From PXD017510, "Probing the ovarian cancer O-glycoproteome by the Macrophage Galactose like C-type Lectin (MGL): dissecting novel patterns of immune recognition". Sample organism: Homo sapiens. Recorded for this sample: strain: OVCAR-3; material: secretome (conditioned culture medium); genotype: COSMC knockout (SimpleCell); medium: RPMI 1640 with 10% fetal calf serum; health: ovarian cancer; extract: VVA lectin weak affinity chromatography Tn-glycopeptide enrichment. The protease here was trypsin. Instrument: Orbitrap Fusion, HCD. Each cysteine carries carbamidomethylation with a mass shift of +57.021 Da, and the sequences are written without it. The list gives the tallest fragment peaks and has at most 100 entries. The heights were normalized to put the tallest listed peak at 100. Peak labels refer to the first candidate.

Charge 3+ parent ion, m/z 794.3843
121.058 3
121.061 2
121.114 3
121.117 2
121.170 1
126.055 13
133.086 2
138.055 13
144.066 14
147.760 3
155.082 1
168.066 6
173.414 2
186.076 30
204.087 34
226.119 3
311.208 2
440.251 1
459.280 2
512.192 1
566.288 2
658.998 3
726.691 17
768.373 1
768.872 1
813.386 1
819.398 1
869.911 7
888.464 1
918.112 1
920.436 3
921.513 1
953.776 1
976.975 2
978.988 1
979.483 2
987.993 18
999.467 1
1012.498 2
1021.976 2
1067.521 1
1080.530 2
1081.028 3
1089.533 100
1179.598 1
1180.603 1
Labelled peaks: no ion series assigned
Putative peptide: no peptide assigned
Observed mass: 2380.131 Da